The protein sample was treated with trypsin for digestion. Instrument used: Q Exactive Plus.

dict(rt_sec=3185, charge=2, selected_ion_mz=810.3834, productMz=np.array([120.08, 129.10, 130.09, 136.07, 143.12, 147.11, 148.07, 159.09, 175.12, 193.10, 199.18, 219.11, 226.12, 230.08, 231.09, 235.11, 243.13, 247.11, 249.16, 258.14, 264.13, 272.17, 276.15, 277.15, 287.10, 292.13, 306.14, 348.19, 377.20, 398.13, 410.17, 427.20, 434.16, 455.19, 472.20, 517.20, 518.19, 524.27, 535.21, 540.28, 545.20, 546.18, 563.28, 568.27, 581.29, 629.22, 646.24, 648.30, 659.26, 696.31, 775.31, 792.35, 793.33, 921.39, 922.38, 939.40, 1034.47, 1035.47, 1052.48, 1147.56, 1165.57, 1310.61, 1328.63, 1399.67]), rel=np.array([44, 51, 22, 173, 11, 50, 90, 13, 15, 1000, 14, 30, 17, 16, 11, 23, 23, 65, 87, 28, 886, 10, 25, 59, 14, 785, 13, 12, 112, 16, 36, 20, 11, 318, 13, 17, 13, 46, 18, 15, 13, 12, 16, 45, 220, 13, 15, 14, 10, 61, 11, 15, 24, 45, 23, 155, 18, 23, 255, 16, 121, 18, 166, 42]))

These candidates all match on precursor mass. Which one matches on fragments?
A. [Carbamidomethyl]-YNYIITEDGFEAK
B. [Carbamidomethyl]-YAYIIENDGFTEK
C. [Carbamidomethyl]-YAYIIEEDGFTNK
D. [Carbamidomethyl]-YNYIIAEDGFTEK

B, sequence [Carbamidomethyl]-YAYIIENDGFTEK. The matched b and y ions number 2 for A, 14 for B, 9 for C and 7 for D.

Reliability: very likely, 85%
Assigned peaks: 193.10 (a1), 264.13 (a2), 292.13 (b2), 455.19 (b3), 1052.48 (y9), 581.29 (y5), 136.07 (immonium Y), 1328.63 (y11), 939.40 (y8), 1165.57 (y10), 377.20 (y3), 249.16 (YI-CO internal), 696.31 (y6), 277.15 (YI internal), 129.10 (y1-H2O), 147.11 (y1), 524.27 (y4), 921.39 (y8-H2O), 568.27 (b4), 120.08 (immonium F), 1399.67 (y12), 258.14 (y2-H2O), 276.15 (y2), 793.33 (y7-NH3), 243.13 (IE internal), 922.38 (y8-NH3), 235.11 (AY internal), 1035.47 (y9-H2O iso1), 130.09 (y1-NH3), 427.20 (a3), 1034.47 (y9-H2O), 1310.61 (y11-H2O), 1147.56 (y10-H2O), 230.08 (ND internal), 563.28 (y5-H2O), 540.28 (a4), 792.35 (y7-H2O), 287.10 (NDG internal), 306.14 (GFT internal), 472.20 (IEND internal), 348.19 (AYI internal), 434.16 (NDGF internal), 231.09 (TE internal)